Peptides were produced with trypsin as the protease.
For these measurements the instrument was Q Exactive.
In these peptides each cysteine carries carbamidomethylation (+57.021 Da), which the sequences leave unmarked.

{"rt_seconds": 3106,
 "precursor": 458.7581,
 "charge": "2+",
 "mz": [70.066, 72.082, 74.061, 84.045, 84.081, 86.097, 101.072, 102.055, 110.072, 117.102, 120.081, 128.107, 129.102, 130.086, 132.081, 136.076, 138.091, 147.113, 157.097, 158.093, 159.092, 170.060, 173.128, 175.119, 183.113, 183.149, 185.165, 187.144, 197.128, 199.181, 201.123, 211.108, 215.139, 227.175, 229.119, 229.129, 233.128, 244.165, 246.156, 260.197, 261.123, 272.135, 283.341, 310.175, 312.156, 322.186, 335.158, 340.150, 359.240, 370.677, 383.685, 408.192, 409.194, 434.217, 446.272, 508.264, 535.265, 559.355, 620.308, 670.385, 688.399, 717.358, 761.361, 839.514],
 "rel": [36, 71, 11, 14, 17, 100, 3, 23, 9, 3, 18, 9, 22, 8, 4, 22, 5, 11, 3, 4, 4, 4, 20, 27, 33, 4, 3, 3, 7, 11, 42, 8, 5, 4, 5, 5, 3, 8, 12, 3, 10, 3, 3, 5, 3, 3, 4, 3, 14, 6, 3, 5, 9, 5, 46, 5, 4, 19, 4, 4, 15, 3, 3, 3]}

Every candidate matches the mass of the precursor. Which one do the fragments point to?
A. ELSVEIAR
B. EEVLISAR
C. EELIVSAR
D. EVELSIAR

D, which is EVELSIAR.

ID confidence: near certain, 99%
Ions assigned: 86.097 (L/I immonium) | 72.082 (V immonium) | 446.272 (y4) | 201.123 (a2) | 175.119 (y1) | 102.055 (a1) | 559.355 (y5) | 688.399 (y6) | 84.045 (E-18 immonium) | 359.240 (y3) | 246.156 (y2) | 211.108 (b2-18) | 229.129 (y2-17) | 229.119 (b2) | 670.385 (y6-18) | 158.093 (y1-17) | 340.150 (b3-18)